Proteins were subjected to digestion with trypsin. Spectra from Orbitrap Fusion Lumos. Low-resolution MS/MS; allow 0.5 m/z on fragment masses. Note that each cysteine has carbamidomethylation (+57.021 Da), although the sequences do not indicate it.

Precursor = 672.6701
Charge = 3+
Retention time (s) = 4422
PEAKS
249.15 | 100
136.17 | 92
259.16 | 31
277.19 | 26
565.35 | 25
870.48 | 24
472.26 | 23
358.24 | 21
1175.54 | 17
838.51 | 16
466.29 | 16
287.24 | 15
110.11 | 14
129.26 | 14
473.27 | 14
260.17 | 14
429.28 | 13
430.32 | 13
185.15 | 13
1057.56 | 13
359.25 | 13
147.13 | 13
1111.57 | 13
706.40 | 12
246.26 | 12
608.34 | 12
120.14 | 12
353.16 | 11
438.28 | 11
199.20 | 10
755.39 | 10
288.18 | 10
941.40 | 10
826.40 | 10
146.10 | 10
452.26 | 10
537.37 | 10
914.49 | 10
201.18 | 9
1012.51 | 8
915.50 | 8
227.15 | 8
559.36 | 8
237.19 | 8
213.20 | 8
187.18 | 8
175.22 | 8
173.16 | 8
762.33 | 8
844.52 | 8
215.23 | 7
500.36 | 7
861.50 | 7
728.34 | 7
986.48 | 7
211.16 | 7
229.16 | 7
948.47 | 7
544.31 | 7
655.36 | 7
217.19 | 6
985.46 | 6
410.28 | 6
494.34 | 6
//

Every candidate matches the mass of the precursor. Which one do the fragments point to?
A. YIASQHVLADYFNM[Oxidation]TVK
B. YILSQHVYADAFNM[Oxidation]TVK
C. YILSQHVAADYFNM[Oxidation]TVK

B
Ion matches (b and y): 8 for A, 13 for B and 10 for C.

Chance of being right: 99%
Interpreted peaks:
249.15,a(2)
136.17,imm(Y)
259.16,b(2)-H2O
277.19,b(2)
870.48,y(15) 2+
1175.54,y(10)
110.11,imm(H)
1057.56,b(9)-H2O
147.13,y(1)
706.40,y(12) 2+
246.26,y(2)
608.34,y(5)
120.14,imm(F)
755.39,y(6)
941.40,y(8)
826.40,y(7)
1012.51,y(9)
861.50,y(15)-H2O 2+
986.48,b(8)-H2O
229.16,y(2)-NH3
494.34,y(4)